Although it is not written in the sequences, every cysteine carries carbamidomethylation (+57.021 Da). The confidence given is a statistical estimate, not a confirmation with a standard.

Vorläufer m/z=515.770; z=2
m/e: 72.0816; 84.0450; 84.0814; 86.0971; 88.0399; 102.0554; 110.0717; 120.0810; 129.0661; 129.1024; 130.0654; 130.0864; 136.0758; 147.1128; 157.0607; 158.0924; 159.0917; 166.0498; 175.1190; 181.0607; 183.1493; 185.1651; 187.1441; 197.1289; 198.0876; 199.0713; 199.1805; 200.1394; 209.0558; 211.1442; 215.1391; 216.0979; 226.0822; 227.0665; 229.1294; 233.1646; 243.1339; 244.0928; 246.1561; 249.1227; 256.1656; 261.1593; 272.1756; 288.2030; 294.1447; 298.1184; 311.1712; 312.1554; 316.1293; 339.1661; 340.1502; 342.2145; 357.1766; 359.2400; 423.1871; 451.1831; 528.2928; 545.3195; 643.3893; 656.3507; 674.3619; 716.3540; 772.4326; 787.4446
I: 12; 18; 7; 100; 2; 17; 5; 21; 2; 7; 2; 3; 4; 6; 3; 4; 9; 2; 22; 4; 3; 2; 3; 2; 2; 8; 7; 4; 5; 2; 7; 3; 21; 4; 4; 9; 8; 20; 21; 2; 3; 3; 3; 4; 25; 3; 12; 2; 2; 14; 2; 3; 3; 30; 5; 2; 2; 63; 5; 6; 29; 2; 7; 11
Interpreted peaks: {"175.1190": "y1", "246.1561": "y2", "359.2400": "y3", "545.3195": "y4", "674.3619": "y5", "787.4446": "y6", "244.0928": "b2", "357.1766": "b3", "158.0924": "y1-NH3", "229.1294": "y2-NH3", "342.2145": "y3-NH3", "528.2928": "y4-NH3", "656.3507": "y5-H2O", "226.0822": "b2-H2O", "227.0665": "b2-NH3", "339.1661": "b3-H2O", "340.1502": "b3-NH3", "102.0554": "a1", "216.0979": "a2", "215.1391": "internal LE-CO", "243.1339": "internal LE", "298.1184": "internal EW-H2O", "316.1293": "internal EW", "84.0450": "E-H2O immonium", "86.0971": "L/I immonium", "159.0917": "W immonium"}
Hits:
1) ENLEWLAR 0.99
PTMs: none
Chemical formula: C46H71N13O14
Calculated monoisotopic mass: 1029.5243 Da
Bonds covered: 6 of 7
Precursor neutral mass: 1029.525 Da
Order not shown by the fragments: E1-N2

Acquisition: Derived from Dicentrarchus labrax. Sample conditions: material: liver; time: 85 days of feeding. The peptides come from proteins digested with trypsin. Acquired on Q Exactive.